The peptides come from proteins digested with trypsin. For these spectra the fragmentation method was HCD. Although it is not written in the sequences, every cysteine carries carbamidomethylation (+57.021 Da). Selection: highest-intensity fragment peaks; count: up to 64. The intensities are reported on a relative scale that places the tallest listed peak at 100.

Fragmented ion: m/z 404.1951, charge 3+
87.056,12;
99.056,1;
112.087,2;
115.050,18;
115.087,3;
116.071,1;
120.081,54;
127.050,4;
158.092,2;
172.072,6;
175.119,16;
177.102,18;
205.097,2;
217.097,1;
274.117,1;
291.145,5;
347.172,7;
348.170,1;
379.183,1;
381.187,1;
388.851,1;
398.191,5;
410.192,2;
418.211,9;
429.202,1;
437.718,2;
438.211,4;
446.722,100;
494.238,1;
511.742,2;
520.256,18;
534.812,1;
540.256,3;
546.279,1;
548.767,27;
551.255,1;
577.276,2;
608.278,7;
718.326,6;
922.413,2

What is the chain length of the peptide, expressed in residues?
13 residues long.

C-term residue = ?
R, arginine.

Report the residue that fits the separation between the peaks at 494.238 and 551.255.
Gap 57.017: glycine (G), residue mass 57.021.

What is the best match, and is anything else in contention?
GGGFGGR[Methyl]GGFGDR [99%]

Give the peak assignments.
ion	m/z
a2	87.056
immonium R-17	112.087
b2	115.050
immonium F	120.081
y1-17	158.092
b3	172.072
y1	175.119
internal GF-28	177.102
internal GF	205.097
y10^3+	347.172
y7-17^2+	381.187
prec-18^3+	398.191
y8^2+	418.211
y9-18^2+	437.718
y9-17^2+	438.211
y9^2+	446.722
y4	494.238
y10-17^2+	511.742
y10^2+	520.256
y11-17^2+	540.256
y11^2+	548.767
y5	551.255
y12^2+	577.276
y6	608.278